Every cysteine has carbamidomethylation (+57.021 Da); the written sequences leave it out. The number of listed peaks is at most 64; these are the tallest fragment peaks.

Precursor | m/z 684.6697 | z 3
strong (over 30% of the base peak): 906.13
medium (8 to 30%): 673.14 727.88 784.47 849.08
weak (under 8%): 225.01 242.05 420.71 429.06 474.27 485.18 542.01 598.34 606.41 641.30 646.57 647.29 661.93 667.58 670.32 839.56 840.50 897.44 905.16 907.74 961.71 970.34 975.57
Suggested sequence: LQNEIDQELEHNN(deam)SLVR
Confidence: 50%
Close rivals: LQNEIDQELEHN(deam)NSLVR (prob. 45%)
The site of the modification is ambiguous.
Protein match: PDZ domain-containing protein 8 (Pdzd8, B9EJ80) | Location: 1036-1052
Fragment matches, assuming the first: b2 at 242.05 | y16^3 at 647.29 | y11^2 at 670.32 | y12^2 at 727.88 | y13^2 at 784.47 | y14^2 at 849.08 | y15^2 at 906.13 | b8 at 970.34

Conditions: Source organism: Mus musculus. Enzymatic digestion was performed using trypsin. The mass spectrometer used for acquisition was LTQ Orbitrap. Expect fragment mass errors of up to 0.5 m/z.